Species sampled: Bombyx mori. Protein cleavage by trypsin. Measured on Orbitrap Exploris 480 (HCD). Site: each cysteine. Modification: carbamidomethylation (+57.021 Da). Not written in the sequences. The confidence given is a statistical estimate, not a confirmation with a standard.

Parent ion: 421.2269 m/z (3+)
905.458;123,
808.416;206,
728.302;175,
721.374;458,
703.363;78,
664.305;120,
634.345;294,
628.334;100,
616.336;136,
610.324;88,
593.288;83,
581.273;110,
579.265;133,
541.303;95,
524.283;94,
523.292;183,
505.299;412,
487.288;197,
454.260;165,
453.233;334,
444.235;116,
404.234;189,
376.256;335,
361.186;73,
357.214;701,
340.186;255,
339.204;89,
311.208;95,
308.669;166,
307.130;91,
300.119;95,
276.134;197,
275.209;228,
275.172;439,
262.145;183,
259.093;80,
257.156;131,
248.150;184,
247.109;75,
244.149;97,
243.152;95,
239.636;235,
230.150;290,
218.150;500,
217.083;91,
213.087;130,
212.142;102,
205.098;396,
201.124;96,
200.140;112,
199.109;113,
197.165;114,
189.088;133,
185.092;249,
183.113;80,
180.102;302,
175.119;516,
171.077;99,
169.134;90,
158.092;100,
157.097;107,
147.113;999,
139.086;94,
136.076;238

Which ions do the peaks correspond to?
147.113: y_1 +K
275.209: y_2 +K
376.256: y_3 +T
505.299: y_4 +E
634.345: y_5 +E
721.374: y_6 +S
361.186: y_6 2+
808.416: y_7 +S
905.458: y_8 +P
453.233: y_8 2+
357.214: b_3 +KLD
541.303: b_5 +PS
628.334: b_6 +S
487.288: y_4-H2O
244.149: y_4-H2O 2+
616.336: y_5-H2O
308.669: y_5-H2O 2+
703.363: y_6-H2O
339.204: b_3-H2O
340.186: b_3-NH3
523.292: b_5-H2O
262.145: b_5-H2O 2+
610.324: b_6-H2O
157.097: internal PS-CO
185.092: internal PS
189.088: internal SE-CO
212.142: internal TK-H2O
213.087: internal DP
217.083: internal SE
230.150: internal TK
259.093: internal EE
300.119: internal DPS

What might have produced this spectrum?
{"KLDPSSEETKK": "99%"}

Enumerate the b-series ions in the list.
b3, b5 and b6.

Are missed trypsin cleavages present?
2 missed, following K1 and K10.

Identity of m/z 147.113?
The peak at m/z 147.113 is y_1: the last residue (K), charge 1+.

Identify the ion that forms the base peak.
Identity of m/z 147.113: y_1 - the last residue (K), charge 1+.